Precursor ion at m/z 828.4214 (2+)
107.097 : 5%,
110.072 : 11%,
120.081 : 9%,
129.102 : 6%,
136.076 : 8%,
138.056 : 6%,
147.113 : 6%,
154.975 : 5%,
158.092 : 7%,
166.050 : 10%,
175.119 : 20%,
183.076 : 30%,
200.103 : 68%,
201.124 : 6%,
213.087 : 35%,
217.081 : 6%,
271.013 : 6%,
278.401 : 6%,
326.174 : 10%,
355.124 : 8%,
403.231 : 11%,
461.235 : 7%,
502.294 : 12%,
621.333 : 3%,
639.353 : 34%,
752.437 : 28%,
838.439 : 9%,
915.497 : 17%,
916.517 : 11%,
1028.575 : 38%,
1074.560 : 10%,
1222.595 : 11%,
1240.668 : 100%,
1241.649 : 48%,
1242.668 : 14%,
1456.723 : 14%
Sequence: AQTDPDLYLHVVER - secure, 99%
Mods: none
Elemental formula: C73H114N20O24
Theoretical neutral mass: 1654.8315 Da
Precursor error: -2.0 ppm
Matched intensity: 70%
Backbone bonds with an ion: 9 of 13
Source protein: 4-hydroxybutyryl-CoA dehydratase/vinylacetyl-CoA-Delta-isomerase (HMPREF9195_01869, A0AA87NQI7)
Precursor neutral mass: 1654.828 Da
Specificity: one end was not made by the enzyme
Order not shown by the fragments: A1-Q2, T3-D4, P5-D6, V12-E13
Peak labels: {"175.119": "y1+", "403.231": "y3+", "502.294": "y4+", "639.353": "y5+", "752.437": "y6+", "915.497": "y7+", "1028.575": "y8+", "1240.668": "y10+", "1456.723": "y12+", "200.103": "b2+", "158.092": "y1-NH3+", "621.333": "y5-H2O+", "183.076": "b2-NH3+", "213.087": "int. DP", "217.081": "int. TD", "110.072": "immonium H", "136.076": "immonium Y"}

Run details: Recorded for this sample: material: cell pellet. Proteins were digested with trypsin. The peptides were measured on Q Exactive.